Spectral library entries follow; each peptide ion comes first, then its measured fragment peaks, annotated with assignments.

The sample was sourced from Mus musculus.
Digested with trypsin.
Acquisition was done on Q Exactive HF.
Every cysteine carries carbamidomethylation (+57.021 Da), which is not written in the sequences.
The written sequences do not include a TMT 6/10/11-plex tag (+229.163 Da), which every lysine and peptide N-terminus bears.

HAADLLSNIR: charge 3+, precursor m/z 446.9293
830.474   8 y7, 737.420   10 b5, 735.418   7, 715.447   10 y6, 626.419   14
624.331   100 b4, 623.329   5, 621.307   7, 616.330   60, 602.363   42 y5
589.391   6, 588.335   21, 509.304   16 b3, 492.266   6, 489.360   54
489.279   73 y4, 472.251   6 y4-NH3, 442.323   11, 438.266   39 b2, 433.298   22
430.250   71, 402.253   18, 385.219   8 y3-NH3, 376.276   58, 367.229   95 b1
361.026   7, 359.213   33, 345.197   8, 343.255   8, 339.235   16 a1
331.217   6, 315.166   8 int. LSN, 313.713   9, 312.669   55 b4++, 308.669   6
294.671   18, 288.203   7 y2, 271.177   15 y2-NH3, 270.145   6, 255.156   13 b3++
241.158   7, 235.119   14, 230.170   73 cleaved tag, 228.134   6 int. NI, 223.156   7
219.637   28 b2++, 207.124   10, 205.640   8, 202.083   23 int. SN, 201.123   10 int. LS
200.139   10 int. NI-CO, 187.087   5, 184.118   24 b1++, 176.160   11, 175.119   51 y1
173.150   7, 170.121   18, 159.092   34, 158.093   10 y1-NH3, 156.114   6
120.081   8, 115.087   8, 112.087   6 imm(R-NH3), 110.072   23 imm(H)
Posterior probability: 99%

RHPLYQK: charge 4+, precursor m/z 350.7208
506.304   20 b2-NH3, 504.335   6 y2, 490.321   7, 487.308   46 y2-NH3, 457.283   10
434.772   10, 433.296   11, 406.265   6, 386.272   29 b1, 376.276   65 y1
371.204   7, 369.246   6, 367.238   31 b4++, 364.735   3, 358.229   6 b4-H2O++
353.240   100, 344.727   10, 344.249   17, 318.199   36, 317.697   12
310.695   29 b3++, 303.224   6, 301.244   7, 296.698   8, 287.228   10
280.220   10, 273.213   16, 263.682   10, 262.169   23 b2++, 260.697   23
248.181   8, 248.171   9, 247.197   10, 239.658   5, 235.829   15
235.119   10, 230.170   95 cleaved tag, 228.163   6, 215.547   5, 203.183   3
199.652   6, 193.640   6 b1++, 188.160   6, 187.063   5, 183.149   13
179.642   3, 176.160   7, 175.119   15, 173.150   5, 159.101   6
158.093   7, 157.126   5, 150.118   11, 136.076   91 imm(Y), 120.081   11
119.049   12, 116.071   5, 115.117   4, 115.087   6, 114.119   4
112.113   6, 112.087   6 imm(R-NH3), 110.072   38 imm(H), 101.072   5 imm(Q)
Posterior probability: 99%